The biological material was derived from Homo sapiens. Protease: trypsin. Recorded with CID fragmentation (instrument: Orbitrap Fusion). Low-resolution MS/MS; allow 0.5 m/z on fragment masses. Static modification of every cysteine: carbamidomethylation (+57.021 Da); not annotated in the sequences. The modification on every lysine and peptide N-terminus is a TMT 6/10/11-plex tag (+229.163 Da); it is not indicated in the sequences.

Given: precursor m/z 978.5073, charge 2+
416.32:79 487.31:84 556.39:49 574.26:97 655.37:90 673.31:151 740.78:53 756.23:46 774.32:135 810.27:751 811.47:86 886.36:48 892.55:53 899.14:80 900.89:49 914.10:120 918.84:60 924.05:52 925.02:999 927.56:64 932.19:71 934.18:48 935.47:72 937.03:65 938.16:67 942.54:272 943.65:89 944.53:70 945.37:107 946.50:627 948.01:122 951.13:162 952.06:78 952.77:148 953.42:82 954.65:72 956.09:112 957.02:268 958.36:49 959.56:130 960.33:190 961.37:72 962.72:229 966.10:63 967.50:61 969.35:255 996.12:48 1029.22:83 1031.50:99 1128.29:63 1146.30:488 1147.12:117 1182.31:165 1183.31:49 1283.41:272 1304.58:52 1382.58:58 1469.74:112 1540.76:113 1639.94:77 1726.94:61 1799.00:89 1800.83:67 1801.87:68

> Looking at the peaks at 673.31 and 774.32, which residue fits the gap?
The difference is 101.01, which corresponds to threonine (T), residue mass 101.05.

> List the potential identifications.
1. SVASVTWADGTTNVYR (very strong)

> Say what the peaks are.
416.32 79 b2
487.31 84 b3
556.39 49 b4-H2O
574.26 97 b4
655.37 90 b5-H2O
673.31 151 b5
740.78 53 unknown
756.23 46 b6-H2O
774.32 135 b6
810.27 751 y7
811.47 86 y7 iso1
886.36 48 unknown
892.55 53 unknown
899.14 80 unknown
900.89 49 unknown
914.10 120 unknown
918.84 60 unknown
924.05 52 unknown
925.02 999 y8
927.56 64 unknown
932.19 71 unknown
934.18 48 unknown
935.47 72 unknown
937.03 65 unknown
938.16 67 unknown
942.54 272 b7-H2O
943.65 89 b7-H2O iso1
944.53 70 unknown
945.37 107 unknown
946.50 627 unknown
948.01 122 unknown
951.13 162 unknown
952.06 78 unknown
952.77 148 unknown
953.42 82 unknown
954.65 72 unknown
956.09 112 unknown
957.02 268 unknown
958.36 49 unknown
959.56 130 unknown
960.33 190 b7
961.37 72 b7 iso1
962.72 229 unknown
966.10 63 unknown
967.50 61 unknown
969.35 255 precursor-H2O²⁺
996.12 48 unknown
1029.22 83 unknown
1031.50 99 b8
1128.29 63 b9-H2O
1146.30 488 b9
1147.12 117 b9 iso1
1182.31 165 y10
1183.31 49 y10 iso1
1283.41 272 y11
1304.58 52 b11
1382.58 58 y12
1469.74 112 y13
1540.76 113 y14
1639.94 77 unknown
1726.94 61 unknown
1799.00 89 unknown
1800.83 67 unknown
1801.87 68 unknown

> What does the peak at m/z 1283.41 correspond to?
m/z 1283.41, ion y11, the last 11 residues (TWADGTTNVYR), charge 1+.

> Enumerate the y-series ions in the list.
y7, y8, y10, y11, y12, y13 and y14.